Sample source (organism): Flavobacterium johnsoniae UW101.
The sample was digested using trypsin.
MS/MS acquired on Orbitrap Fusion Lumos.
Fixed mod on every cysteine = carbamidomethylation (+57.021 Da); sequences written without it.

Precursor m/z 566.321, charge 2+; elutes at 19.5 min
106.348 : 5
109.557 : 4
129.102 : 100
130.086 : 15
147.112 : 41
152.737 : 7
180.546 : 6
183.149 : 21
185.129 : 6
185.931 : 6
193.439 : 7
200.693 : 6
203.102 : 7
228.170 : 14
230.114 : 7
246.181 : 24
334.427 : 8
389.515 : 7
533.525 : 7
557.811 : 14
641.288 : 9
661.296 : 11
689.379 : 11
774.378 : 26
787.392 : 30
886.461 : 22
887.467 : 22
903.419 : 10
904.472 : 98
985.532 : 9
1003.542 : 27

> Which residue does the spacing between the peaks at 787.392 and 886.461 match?
The residue mass of valine (V) is 99.068, which matches the gap of 99.069.

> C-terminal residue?
Lysine (K)

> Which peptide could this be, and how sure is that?
KVSQENTVVK - 99%

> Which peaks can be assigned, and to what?
147.112 = y1 | 246.181 = y2 | 689.379 = y6 | 904.472 = y8 | 1003.542 = y9 | 228.170 = b2 | 787.392 = b7 | 886.461 = b8 | 985.532 = b9 | 129.102 = y1-H2O | 130.086 = y1-NH3 | 557.811 = precursor-NH3++ | 887.467 = b8 M+1
Probable co-eluting peptide: GATELM(ox)ETHK [z=2] - 230.114 = b3 | 661.296 = y5 | 774.378 = y6 | 903.419 = y7